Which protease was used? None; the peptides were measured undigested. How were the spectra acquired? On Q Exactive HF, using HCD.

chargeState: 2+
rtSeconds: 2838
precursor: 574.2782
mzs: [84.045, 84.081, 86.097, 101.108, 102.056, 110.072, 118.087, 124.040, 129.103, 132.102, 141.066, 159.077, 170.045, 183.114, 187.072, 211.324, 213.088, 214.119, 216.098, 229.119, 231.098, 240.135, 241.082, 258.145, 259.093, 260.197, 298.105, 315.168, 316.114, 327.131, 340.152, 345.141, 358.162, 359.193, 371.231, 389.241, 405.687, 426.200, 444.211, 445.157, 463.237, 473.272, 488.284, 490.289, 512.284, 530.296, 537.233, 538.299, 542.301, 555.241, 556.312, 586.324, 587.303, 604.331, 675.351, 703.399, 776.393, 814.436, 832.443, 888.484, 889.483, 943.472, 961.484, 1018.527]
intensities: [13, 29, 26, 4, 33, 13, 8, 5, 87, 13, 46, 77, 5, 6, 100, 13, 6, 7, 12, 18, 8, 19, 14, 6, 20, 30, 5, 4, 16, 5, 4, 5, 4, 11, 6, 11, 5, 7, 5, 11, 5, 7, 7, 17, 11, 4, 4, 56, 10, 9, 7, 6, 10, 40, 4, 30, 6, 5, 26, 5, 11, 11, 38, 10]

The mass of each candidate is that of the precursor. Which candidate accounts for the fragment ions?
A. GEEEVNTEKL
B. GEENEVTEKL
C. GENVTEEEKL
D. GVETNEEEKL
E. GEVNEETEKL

A, GEEEVNTEKL. Matched ions (b and y): 11 for A, 8 for B, 5 for C, 3 for D and 6 for E.

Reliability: near certain
Fragment annotation: y1 (132.102), y2 (260.197), y3 (389.241), y4 (490.289), y5 (604.331), y6 (703.399), y7 (832.443), y8 (961.484), b2 (187.072), b3 (316.114), b4 (445.157), y3-H2O (371.231), y5-H2O (586.324), y5-NH3 (587.303), y7-H2O (814.436), y8-H2O (943.472), b3-H2O (298.105), a2 (159.077), internal-TE-H2O (213.088), internal-VN (214.119), internal-NT (216.098), internal-EV (229.119), internal-TE (231.098), internal-EK-H2O (240.135), internal-EE-H2O (241.082), internal-EK (258.145), internal-EE (259.093), internal-VNT (315.168), internal-NTE-H2O (327.131), internal-EEV-H2O (340.152), internal-NTE (345.141), internal-EEV (358.162), internal-TEK (359.193), internal-EVNT (444.211), immonium E-H2O (84.045), immonium K-NH3 (84.081), immonium L/I (86.097), immonium K (101.108), immonium E (102.056)